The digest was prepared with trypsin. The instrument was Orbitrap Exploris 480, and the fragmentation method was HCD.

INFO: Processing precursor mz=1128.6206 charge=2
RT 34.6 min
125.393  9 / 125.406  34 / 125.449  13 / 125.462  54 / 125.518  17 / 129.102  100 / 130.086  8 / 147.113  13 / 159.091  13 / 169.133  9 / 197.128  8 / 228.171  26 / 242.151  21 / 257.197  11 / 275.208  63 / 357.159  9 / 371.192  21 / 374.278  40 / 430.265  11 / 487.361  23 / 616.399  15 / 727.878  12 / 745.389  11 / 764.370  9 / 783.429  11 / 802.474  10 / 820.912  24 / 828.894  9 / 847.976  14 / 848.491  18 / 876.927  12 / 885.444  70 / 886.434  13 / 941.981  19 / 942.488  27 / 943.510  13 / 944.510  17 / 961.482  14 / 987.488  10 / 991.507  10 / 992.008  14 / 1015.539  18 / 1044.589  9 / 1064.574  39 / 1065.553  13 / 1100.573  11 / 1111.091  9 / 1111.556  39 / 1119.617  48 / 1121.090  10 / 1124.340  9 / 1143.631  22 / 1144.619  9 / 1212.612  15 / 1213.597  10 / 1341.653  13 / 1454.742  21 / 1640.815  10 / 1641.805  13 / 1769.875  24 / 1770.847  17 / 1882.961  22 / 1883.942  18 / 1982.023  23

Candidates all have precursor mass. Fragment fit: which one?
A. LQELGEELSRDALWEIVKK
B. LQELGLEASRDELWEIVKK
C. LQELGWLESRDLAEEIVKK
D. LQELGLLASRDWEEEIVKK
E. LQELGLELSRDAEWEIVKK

LQELGLEASRDELWEIVKK, listed as B. Matched b and y ions stand at 20 for A, 23 for B, 17 for C, 17 for D and 20 for E.

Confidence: secure, 99%
Peak annotations: 129.10 y1-H2O, 130.09 y1-NH3, 147.11 y1, 159.09 Imm-W, 228.17 VK internal, 242.15 b2, 257.20 y2-H2O, 275.21 y2, 371.19 b3, 374.28 y3, 487.36 y4, 616.40 y5, 727.88 b13++, 783.43 b7, 802.47 y6, 820.91 b14++, 876.93 b15-NH3++, 885.44 b15++, 941.98 b16++, 942.49 b16++ M+1, 943.51 y16++, 991.51 b17++, 992.01 b17++ M+1, 1044.59 y8, 1119.62 precursor-H2O++, 1212.61 b11, 1341.65 b12, 1454.74 b13, 1640.82 b14, 1641.81 b14 M+1, 1769.88 b15, 1882.96 b16, 1982.02 b17